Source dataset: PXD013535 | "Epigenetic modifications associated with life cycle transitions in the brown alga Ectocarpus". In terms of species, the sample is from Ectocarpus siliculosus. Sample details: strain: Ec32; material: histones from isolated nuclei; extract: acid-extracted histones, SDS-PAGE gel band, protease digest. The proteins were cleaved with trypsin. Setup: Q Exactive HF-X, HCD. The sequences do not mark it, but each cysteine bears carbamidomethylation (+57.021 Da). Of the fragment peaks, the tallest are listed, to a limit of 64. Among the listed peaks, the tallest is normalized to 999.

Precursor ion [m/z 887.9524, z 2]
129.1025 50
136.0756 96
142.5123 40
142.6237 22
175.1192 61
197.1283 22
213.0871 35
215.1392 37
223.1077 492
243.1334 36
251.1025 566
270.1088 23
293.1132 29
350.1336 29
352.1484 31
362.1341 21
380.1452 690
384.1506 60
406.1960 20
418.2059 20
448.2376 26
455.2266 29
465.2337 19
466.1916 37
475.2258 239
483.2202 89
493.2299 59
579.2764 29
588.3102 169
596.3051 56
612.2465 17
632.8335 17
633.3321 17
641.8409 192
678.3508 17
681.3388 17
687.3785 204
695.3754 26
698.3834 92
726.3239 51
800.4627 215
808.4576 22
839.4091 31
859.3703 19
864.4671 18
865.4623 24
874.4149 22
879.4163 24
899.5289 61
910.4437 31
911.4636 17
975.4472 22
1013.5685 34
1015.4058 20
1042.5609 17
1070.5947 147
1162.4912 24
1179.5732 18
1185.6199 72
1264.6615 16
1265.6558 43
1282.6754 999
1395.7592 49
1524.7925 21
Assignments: y12 (1282.6754) | b3 (380.1452) | b2 (251.1025) | a2 (223.1077) | y4 (475.2258) | y7 (800.4627) | y6 (687.3785) | y12^2 (641.8409) | y5 (588.3102) | y10 (1070.5947) | Y immonium (136.0756) | y13^2 (698.3834) | PDGNV internal (483.2202) | y11 (1185.6199) | y1 (175.1192) | y8 (899.5289) | PDGN internal (384.1506) | b4 (493.2299) | PDGNVI internal (596.3051) | y13 (1395.7592) | y12-NH3 (1265.6558) | EL-CO internal (215.1392) | EL internal (243.1334) | PD internal (213.0871) | y9 (1013.5685) | a3 (352.1484) | YE internal (293.1132) | PDG internal (270.1088) | b9 (975.4472) | y14 (1524.7925) | b3-H2O (362.1341) | YEL internal (406.1960) | y3 (418.2059) | a4 (465.2337) | y12-NH3^2 (633.3321) | y12-H2O^2 (632.8335) | y12-H2O (1264.6615)
Shortlist:
  SYELPDGNVIVIGNER (0.99)
Modified residues: none | Chemical formula: C77H123N21O27 | Error: +0.3 ppm | Share of listed intensity explained: 88% | Bond coverage: 13 of 15 | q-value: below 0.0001 | From protein: Actin (ACT1, D7FQK6) | Residues: 240-255 | Species: Ectocarpus siliculosus